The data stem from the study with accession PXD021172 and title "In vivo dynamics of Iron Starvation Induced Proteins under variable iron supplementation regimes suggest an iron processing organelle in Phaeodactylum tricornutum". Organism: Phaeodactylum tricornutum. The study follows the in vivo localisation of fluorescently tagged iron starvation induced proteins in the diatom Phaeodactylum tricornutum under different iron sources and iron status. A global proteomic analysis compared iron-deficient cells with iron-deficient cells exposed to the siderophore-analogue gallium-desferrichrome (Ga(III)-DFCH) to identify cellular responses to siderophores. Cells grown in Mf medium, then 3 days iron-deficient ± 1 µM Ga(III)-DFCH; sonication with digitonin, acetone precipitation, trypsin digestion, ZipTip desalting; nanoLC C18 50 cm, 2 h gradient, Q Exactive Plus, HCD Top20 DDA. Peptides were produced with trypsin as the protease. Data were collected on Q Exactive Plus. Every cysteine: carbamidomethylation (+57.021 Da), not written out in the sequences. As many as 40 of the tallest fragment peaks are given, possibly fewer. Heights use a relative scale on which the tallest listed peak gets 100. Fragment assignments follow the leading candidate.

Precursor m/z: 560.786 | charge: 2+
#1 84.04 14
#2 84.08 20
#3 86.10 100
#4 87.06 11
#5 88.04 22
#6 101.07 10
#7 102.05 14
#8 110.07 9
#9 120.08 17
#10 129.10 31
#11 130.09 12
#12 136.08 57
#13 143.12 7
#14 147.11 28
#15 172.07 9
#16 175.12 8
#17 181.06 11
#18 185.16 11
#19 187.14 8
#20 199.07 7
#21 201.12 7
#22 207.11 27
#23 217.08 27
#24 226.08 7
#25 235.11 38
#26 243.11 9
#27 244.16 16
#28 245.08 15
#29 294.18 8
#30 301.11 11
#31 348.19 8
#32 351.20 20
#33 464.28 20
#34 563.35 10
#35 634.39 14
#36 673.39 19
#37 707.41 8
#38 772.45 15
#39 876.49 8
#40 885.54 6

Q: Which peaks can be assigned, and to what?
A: 147.11: y1; 294.18: y2; 351.20: y3; 464.28: y4; 563.35: y5; 634.39: y6; 876.49: y8; 245.08: b2; 129.10: y1-18; 130.09: y1-17; 88.04: a1; 217.08: a2; 243.11: int(NQ); 84.04: imm. E-18; 84.08: imm. K-17; 86.10: imm. L/I; 87.06: imm. N; 101.07: imm. Q; 102.05: imm. E; 120.08: imm. F

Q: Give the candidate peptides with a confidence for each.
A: DENQAVLGFK (0.99)
Probable co-eluting peptide: YAIVGLGTTPK/2 at m/z 560.32, with 235.11: b2; 244.16: y2; 348.19: b3; 673.39: y7; 772.45: y8; 885.54: y9